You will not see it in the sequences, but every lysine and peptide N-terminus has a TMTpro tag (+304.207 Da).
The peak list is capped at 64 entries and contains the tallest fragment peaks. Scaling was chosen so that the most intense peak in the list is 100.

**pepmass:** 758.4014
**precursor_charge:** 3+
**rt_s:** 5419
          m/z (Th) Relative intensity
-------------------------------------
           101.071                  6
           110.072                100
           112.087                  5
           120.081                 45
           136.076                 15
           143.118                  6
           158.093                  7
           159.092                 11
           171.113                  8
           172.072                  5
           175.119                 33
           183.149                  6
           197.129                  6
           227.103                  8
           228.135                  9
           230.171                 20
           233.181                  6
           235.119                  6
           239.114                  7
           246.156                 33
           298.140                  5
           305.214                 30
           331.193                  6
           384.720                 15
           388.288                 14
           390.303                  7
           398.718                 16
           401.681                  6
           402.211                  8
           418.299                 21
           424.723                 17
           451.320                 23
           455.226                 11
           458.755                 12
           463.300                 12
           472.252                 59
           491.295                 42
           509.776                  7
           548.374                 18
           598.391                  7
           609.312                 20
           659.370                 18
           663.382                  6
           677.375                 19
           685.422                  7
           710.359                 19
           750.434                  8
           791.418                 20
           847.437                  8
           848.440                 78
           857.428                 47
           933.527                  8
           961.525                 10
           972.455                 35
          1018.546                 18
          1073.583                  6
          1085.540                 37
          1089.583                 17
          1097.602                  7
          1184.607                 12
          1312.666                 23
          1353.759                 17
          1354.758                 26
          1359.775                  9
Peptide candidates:
* WWNGIGAVLDFTHPEAR - 99%
Modified residues: only the fixed ones | Molecular formula: C100[13C]7H154N26[15N]2O27 | Error: +4.8 ppm | Matched intensity: 72% | Cleavages seen: 15 of 16 | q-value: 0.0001 | Source protein: Myogenesis-regulating glycosidase (Myorg, Q69ZQ1) | Neutral mass: 2272.182 Da
Peak identities: 110.072: Imm-H; 112.087: Imm-R-NH3; 120.081: Imm-F; 143.118: internal GI-CO; 158.093: y(1)-NH3; 159.092: Imm-W; 171.113: internal GI; 172.072: internal NG; 175.119: y(1); 227.103: internal PE; 228.135: internal GIG; 235.119: internal HP; 239.114: internal TH; 246.156: y(2); 298.140: internal PEA; 305.214: cleaved tag; 455.226: y(4)-NH3; 463.300: a(1); 472.252: y(4); 491.295: b(1); 609.312: y(5); 659.370: b(2)-H2O; 677.375: b(2); 710.359: y(6); 791.418: b(3); 848.440: b(4); 857.428: y(7); 933.527: a(5); 961.525: b(5); 972.455: y(8); 1018.546: b(6); 1085.540: y(9); 1089.583: b(7); 1184.607: y(10); 1312.666: y(12)

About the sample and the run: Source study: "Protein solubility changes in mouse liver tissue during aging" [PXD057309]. The sample was taken from Mus musculus. Sample conditions: run type: fraction series; material: liver; fraction: 15. Enzyme used for proteolysis: trypsin. Instrument used: Orbitrap Exploris 480. Fragmentation used: HCD.